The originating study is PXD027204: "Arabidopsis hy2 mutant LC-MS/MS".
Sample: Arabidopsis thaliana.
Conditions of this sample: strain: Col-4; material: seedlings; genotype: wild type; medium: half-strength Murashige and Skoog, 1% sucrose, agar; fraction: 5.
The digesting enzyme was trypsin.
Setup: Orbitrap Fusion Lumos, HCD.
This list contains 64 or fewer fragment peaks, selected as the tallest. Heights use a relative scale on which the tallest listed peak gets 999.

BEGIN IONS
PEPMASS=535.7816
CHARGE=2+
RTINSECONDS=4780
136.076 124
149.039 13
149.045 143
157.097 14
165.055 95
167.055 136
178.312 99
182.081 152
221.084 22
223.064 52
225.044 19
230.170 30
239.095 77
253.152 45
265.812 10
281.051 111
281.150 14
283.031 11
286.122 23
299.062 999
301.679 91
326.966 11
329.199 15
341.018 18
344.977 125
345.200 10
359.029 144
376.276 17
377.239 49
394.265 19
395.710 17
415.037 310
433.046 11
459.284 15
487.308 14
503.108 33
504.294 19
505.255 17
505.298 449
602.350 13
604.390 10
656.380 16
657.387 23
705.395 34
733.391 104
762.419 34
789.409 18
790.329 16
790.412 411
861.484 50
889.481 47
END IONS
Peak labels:
- imm(Y), 136.08
- y1, 182.08
- intact tag, 230.17
- y2, 281.15
- int PMG, 286.12
- b1, 377.24
- b2, 505.30
- b3, 602.35
- a4, 705.40
- b4, 733.39
- a5, 762.42
- b5, 790.41
- a6, 861.48
- b6, 889.48
Call: [+229.1629]-FQPMGVY
Match probability: 0.99
PTMs: a TMT 6/10/11-plex tag on the N-terminus | Elemental formula: C48[13C]4H76N9[15N]O12S | Calculated monoisotopic mass: 1069.5469 Da | Error: +1.6 ppm | Matched intensity: 35% | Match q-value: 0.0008 | Observed mass: 1069.549 Da | Specificity: one end was not made by the enzyme | Order taken from the database: none